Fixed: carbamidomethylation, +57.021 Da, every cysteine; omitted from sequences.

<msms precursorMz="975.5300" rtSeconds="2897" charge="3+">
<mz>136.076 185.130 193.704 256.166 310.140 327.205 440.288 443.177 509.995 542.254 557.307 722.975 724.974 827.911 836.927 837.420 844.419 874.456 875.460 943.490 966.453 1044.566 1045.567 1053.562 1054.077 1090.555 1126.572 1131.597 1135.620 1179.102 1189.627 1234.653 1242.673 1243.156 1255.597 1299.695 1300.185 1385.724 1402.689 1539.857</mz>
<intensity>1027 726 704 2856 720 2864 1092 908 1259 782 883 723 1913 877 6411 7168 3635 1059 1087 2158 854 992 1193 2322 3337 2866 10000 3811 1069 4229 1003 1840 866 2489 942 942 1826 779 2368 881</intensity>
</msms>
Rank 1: AALALQSYPRPTTPAPVVFVSAEQGGPAK at M+1
Probability correct: 85%
Lower-ranked matches: another sequence or form [15%]
Molecular formula: C133H211N35O39 | Monoisotopic mass: 2922.5603 Da | Explained intensity: 26% | Cleavages seen: 9 of 28 | Source protein: F-box only protein 46 (FBXO46, Q6PJ61) | Residues: 183-211 | Order not shown by the fragments: A1-L3, Q6-Y8, P9-V17, S21-E23, Q24-K29
Assignments: 136.076 immonium Y; 256.166 b3; 327.205 b4; 440.288 b5; 557.307 y6; 844.419 y9; 943.490 y10; 1044.566 y21-18^2; 1053.562 y21^2; 1090.555 y11; 1189.627 y12

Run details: The sample was obtained from Homo sapiens. Proteolysis was carried out with trypsin. Dissociation method: HCD.